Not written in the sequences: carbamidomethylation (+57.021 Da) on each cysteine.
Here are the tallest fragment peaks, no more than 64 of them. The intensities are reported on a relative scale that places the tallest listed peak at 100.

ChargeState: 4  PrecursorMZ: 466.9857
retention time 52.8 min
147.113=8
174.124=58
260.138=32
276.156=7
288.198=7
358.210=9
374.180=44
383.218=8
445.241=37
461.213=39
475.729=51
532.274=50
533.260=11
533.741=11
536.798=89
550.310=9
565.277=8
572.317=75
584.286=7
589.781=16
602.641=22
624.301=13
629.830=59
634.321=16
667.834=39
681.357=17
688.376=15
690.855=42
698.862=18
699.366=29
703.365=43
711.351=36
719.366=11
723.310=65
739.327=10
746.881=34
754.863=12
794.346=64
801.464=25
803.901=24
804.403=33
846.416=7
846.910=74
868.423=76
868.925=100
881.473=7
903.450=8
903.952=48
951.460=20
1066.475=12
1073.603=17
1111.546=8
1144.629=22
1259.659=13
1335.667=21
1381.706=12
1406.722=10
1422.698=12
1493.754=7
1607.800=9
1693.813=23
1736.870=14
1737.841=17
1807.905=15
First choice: VGSPSSRIDRADFSNEK
Chance of being right: 99%
Chemical formula: C77H125N25O29; Mass error: +3.3 ppm; Intensity explained: 75%; Cleavages seen: 14 of 16; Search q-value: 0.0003; Protein match: Acylphosphatase-2 (Acyp2, P56375); Precursor neutral mass: 1863.914 Da
Ion assignments:
147.113=8 y1
174.124=58 c2
260.138=32 z2
276.156=7 y2
288.198=7 unassigned
358.210=9 c4
374.180=44 z3
383.218=8 unassigned
445.241=37 c5
461.213=39 z4
475.729=51 z8^2+
532.274=50 c6
533.260=11 unassigned
533.741=11 unassigned
536.798=89 c10^2+
550.310=9 unassigned
565.277=8 unassigned
572.317=75 c11^2+
584.286=7 unassigned
589.781=16 z10^2+
602.641=22 unassigned
624.301=13 y5
629.830=59 c12^2+
634.321=16 unassigned
667.834=39 z11^2+
681.357=17 unassigned
688.376=15 c7
690.855=42 unassigned
698.862=18 unassigned
699.366=29 unassigned
703.365=43 c13^2+
711.351=36 z12^2+
719.366=11 unassigned
723.310=65 z6
739.327=10 y6
746.881=34 c14^2+
754.863=12 z13^2+
794.346=64 z7
801.464=25 c8
803.901=24 c15^2+
804.403=33 c15^2+ 13C
846.416=7 unassigned
846.910=74 z15^2+
868.423=76 c16^2+
868.925=100 c16^2+ 13C
881.473=7 unassigned
903.450=8 unassigned
903.952=48 unassigned
951.460=20 z8+H
1066.475=12 unassigned
1073.603=17 unassigned
1111.546=8 unassigned
1144.629=22 unassigned
1259.659=13 unassigned
1335.667=21 z11+H
1381.706=12 unassigned
1406.722=10 unassigned
1422.698=12 z12+H
1493.754=7 unassigned
1607.800=9 unassigned
1693.813=23 z15+H
1736.870=14 unassigned
1737.841=17 unassigned
1807.905=15 unassigned

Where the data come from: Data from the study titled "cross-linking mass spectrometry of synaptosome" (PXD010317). Source organism: Mus musculus. Sample conditions: run type: fraction series; strain: C57BL/6; material: cerebellum; extract: synaptosome fraction; treatment: DSSO cross-linking; fraction: SCX fraction 19. Digestion protease: trypsin. The mass spectrometer used was LTQ Orbitrap Elite, with ETD as the fragmentation method.